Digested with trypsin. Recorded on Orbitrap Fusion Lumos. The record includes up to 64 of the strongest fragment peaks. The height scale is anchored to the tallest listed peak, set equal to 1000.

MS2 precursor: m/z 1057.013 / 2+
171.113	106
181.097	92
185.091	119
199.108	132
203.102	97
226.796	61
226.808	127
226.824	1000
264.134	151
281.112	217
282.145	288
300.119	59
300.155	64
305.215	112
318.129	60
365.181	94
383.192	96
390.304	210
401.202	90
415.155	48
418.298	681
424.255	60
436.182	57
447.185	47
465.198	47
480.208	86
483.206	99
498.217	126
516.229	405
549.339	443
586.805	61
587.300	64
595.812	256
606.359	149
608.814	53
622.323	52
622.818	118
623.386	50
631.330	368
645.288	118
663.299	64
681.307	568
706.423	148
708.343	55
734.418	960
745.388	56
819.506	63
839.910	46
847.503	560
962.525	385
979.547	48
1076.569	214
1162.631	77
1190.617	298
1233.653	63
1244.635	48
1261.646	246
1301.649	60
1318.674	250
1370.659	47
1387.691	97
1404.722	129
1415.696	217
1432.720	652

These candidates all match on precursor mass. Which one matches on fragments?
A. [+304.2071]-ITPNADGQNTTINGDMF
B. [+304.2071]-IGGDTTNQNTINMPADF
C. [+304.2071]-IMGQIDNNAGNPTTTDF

It is C, [+304.2071]-IMGQIDNNAGNPTTTDF. The b and y ion matches total 1 for A, 2 for B and 14 for C.

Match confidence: 99%
Peak annotations: [(171.113, "internal PT-CO"), (181.097, "internal PT-H2O"), (185.091, "internal TT-H2O"), (199.108, "internal PT"), (203.102, "internal TT"), (281.112, "y2+"), (282.145, "internal PTT-H2O"), (300.119, "internal TTD-H2O"), (300.155, "internal PTT"), (305.215, "intact tag"), (318.129, "internal TTD"), (390.304, "a1+"), (401.202, "internal PTTT"), (415.155, "internal DNNA"), (418.298, "b1+"), (465.198, "y4-H2O+"), (483.206, "y4+"), (516.229, "internal PTTTD"), (549.339, "b2+"), (606.359, "b3+"), (663.299, "y6-H2O+"), (681.307, "y6+"), (706.423, "a4+"), (734.418, "b4+"), (819.506, "a5+"), (847.503, "b5+"), (962.525, "b6+"), (1076.569, "b7+"), (1190.617, "b8+"), (1233.653, "a9+"), (1244.635, "b9-NH3+"), (1261.646, "b9+"), (1301.649, "b10-NH3+"), (1318.674, "b10+"), (1404.722, "a11+"), (1415.696, "b11-NH3+"), (1432.720, "b11+")]